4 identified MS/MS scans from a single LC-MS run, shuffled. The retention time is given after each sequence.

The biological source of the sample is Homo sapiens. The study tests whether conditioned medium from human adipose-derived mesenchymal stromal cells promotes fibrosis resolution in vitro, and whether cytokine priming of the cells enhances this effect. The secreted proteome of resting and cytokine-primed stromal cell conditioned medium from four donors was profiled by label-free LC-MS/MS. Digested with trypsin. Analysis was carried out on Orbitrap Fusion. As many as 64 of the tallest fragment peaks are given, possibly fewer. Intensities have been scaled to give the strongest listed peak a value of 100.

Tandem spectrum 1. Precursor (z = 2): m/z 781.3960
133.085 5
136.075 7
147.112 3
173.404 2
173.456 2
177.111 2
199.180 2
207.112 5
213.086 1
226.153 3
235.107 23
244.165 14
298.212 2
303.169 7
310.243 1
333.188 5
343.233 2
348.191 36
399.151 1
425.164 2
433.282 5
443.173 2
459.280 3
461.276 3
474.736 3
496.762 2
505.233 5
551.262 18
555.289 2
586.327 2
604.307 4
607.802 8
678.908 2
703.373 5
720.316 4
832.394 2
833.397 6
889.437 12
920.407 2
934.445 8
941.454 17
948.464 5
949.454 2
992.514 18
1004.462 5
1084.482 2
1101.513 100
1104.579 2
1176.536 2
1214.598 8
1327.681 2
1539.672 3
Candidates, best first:
#1 YAILPDGEVVGDSAR (confidence 99%)
Fragment annotation:
m/z 136.075: imm(Y)
m/z 207.112: a2
m/z 213.086: PD internal
m/z 235.107: b2
m/z 298.212: AIL internal
m/z 333.188: y3
m/z 348.191: b3
m/z 399.151: PDGE internal
m/z 433.282: a4
m/z 461.276: b4
m/z 505.233: y5
m/z 551.262: y11++
m/z 604.307: y6
m/z 607.802: y12++
m/z 703.373: y7
m/z 889.437: y9
m/z 1004.462: y10
m/z 1084.482: y11-NH3
m/z 1101.513: y11
m/z 1214.598: y12
m/z 1327.681: y13
Recorded at 65.9 min

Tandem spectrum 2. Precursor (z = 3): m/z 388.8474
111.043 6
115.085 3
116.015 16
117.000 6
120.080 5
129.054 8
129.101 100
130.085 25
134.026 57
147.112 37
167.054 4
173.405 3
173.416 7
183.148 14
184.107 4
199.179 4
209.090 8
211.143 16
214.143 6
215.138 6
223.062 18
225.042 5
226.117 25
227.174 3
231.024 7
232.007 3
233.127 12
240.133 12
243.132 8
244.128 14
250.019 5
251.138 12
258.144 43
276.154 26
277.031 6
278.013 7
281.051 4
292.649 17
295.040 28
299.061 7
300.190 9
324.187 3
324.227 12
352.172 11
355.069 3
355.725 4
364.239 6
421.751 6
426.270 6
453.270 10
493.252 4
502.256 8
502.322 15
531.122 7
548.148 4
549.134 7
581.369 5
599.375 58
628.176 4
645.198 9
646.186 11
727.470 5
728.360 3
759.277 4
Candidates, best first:
#1 C(+58.01)C(+58.01)DKPLLEK (confidence 99%)
Fragment annotation:
m/z 129.101: y1-H2O
m/z 130.085: y1-NH3
m/z 134.026: a1
m/z 147.112: y1
m/z 183.148: PL-CO internal
m/z 199.179: LL-CO internal
m/z 211.143: PL internal
m/z 215.138: LE-CO internal
m/z 227.174: LL internal
m/z 243.132: LE internal
m/z 244.128: DK internal
m/z 258.144: y2-H2O
m/z 276.154: y2
m/z 295.040: a2
m/z 300.190: y5++
m/z 324.227: PLL internal
m/z 355.725: y6-NH3++
m/z 364.239: y6++
m/z 421.751: y7++
m/z 453.270: PLLE internal
m/z 493.252: y8-H2O++
m/z 502.256: y8++
m/z 502.322: y4
m/z 548.148: b4-H2O
m/z 549.134: b4-NH3
m/z 581.369: y5-H2O
m/z 599.375: y5
m/z 645.198: b5-H2O
m/z 646.186: b5-NH3
m/z 727.470: y6
m/z 759.277: b6-NH3
Recorded at 26.0 min

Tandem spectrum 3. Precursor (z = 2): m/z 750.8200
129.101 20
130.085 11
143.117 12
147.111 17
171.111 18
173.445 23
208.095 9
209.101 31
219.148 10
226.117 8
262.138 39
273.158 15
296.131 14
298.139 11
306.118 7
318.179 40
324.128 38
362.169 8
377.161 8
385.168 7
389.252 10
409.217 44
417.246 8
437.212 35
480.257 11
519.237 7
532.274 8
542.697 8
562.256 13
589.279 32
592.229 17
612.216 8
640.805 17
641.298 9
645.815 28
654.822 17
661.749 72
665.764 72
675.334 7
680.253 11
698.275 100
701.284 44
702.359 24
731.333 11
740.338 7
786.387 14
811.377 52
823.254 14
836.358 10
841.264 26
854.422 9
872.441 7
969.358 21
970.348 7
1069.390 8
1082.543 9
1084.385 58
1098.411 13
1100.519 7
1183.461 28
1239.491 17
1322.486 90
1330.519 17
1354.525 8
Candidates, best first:
#1 VAFVDKC(+58.01)C(+58.01)AADDK (confidence 99%)
Fragment annotation:
m/z 129.101: y1-H2O
m/z 130.085: y1-NH3
m/z 143.117: a2
m/z 147.111: y1
m/z 171.111: b2
m/z 262.138: y2
m/z 318.179: b3
m/z 362.169: FVD internal
m/z 377.161: y3
m/z 389.252: a4
m/z 417.246: b4
m/z 519.237: y5
m/z 532.274: b5
m/z 542.697: y9++
m/z 592.229: y10++
m/z 665.764: y11++
m/z 680.253: y6
m/z 701.284: y12++
m/z 823.254: y7-H2O
m/z 841.264: y7
m/z 969.358: y8
m/z 1084.385: y9
m/z 1183.461: y10
m/z 1239.491: b11
m/z 1330.519: y11
m/z 1354.525: b12
Recorded at 30.1 min

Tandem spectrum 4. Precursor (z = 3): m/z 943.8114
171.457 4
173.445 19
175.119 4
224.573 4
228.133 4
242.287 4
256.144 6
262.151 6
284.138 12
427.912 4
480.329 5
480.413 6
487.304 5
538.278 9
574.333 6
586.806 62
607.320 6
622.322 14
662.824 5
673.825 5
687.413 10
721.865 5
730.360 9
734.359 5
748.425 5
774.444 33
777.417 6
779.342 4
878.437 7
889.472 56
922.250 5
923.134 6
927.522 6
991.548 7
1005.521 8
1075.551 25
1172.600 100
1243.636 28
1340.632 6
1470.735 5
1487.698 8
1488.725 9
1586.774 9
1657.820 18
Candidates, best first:
#1 LQDGLLHITTC(+58.01)SFVAPWN(+0.98)SLSLAQR (confidence 99%)
Fragment annotation:
m/z 175.119: y1
m/z 256.144: PW-CO internal
m/z 284.138: PW internal
m/z 487.304: y4
m/z 538.278: y9++
m/z 574.333: y5
m/z 586.806: y10++
m/z 622.322: y11++
m/z 687.413: y6
m/z 774.444: y7
m/z 777.417: b7
m/z 889.472: y8
m/z 991.548: b9
m/z 1075.551: y9
m/z 1172.600: y10
m/z 1243.636: y11
m/z 1340.632: b12
m/z 1487.698: b13
m/z 1586.774: b14
m/z 1657.820: b15
Recorded at 119.1 min